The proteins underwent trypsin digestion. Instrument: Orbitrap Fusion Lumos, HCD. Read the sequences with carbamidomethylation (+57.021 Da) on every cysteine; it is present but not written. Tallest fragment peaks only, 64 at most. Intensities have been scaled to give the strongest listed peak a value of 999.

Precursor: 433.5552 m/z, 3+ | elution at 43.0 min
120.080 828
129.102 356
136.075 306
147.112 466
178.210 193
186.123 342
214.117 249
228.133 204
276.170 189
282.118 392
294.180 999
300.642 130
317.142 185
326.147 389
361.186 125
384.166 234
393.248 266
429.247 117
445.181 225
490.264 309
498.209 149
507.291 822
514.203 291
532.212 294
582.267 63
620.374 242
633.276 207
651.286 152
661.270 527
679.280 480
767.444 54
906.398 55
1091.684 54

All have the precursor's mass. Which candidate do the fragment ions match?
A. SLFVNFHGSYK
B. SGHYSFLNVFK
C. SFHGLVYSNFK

Best fit: B

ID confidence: 99%
Annotation: immonium F (120.080) | y1-H2O+ (129.102) | immonium Y (136.075) | y1+ (147.112) | NV-CO internal (186.123) | NV internal (214.117) | LN internal (228.133) | y2-H2O+ (276.170) | b3+ (282.118) | y2+ (294.180) | NVF internal (361.186) | y3+ (393.248) | b4+ (445.181) | y4-NH3+ (490.264) | y4+ (507.291) | b5-H2O+ (514.203) | b5+ (532.212) | y5+ (620.374) | a6+ (651.286) | b6-H2O+ (661.270) | b6+ (679.280) | y6+ (767.444) | b8+ (906.398)